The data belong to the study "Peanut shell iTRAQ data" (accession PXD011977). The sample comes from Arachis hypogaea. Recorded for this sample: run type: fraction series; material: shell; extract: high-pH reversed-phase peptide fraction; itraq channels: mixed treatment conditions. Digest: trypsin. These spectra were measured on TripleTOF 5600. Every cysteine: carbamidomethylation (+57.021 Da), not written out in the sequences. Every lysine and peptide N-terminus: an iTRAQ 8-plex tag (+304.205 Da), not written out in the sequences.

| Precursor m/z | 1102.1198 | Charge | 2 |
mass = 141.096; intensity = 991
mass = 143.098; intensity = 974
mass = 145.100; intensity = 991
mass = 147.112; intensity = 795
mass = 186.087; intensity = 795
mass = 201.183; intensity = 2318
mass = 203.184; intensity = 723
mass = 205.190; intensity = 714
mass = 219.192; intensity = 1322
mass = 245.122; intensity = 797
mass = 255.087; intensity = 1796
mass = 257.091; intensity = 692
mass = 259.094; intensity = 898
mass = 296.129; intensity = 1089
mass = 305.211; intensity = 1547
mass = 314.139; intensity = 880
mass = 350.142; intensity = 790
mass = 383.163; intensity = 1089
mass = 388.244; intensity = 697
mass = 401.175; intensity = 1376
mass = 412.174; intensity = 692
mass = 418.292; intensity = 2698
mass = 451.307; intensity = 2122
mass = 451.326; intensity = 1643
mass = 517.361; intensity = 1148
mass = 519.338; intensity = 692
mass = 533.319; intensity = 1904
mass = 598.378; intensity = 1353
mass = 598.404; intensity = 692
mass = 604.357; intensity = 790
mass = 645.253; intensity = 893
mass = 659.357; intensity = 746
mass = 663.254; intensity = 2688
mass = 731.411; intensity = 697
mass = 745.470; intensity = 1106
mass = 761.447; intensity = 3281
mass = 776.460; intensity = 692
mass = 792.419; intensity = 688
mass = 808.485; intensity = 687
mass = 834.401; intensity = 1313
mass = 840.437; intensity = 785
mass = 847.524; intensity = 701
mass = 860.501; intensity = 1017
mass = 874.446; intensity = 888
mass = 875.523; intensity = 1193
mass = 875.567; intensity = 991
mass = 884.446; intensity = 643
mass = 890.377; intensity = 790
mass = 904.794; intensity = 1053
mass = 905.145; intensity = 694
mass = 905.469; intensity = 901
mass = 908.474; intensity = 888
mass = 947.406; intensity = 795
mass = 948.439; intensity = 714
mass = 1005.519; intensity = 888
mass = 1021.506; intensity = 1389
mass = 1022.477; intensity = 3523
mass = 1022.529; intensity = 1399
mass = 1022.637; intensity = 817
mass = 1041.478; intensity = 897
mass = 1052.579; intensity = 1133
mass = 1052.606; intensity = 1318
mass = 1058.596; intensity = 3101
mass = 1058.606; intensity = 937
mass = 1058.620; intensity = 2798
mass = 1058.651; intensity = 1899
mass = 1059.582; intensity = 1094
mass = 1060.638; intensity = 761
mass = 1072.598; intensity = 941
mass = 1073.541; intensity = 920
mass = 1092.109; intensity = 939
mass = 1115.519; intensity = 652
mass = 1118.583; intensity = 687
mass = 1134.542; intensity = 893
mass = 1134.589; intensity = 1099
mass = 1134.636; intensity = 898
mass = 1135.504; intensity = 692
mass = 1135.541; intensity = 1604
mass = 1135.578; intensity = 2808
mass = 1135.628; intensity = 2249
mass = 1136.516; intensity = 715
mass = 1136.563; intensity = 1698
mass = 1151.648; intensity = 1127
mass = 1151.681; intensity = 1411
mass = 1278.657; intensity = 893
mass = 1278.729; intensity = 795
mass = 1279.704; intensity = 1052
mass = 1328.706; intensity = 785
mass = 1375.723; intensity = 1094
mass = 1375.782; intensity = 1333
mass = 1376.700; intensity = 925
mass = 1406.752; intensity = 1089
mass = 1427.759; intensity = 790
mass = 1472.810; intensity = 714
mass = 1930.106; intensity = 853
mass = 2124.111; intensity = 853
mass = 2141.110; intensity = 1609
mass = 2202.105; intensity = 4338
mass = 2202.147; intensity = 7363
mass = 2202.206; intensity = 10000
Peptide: TITGVVFEPFEEVK
Certainty: tentative
Next best: TLTGVVFEPFEEVK, tentative
Observed mass: 2202.225 Da
Ions assigned, assuming the first: 451.326 y1 | 519.338 b2 | 808.485 y4 | 875.567 b6 | 1022.637 b7 | 1052.606 y6 | 1151.648 b8 | 1328.706 y8 | 1427.759 y9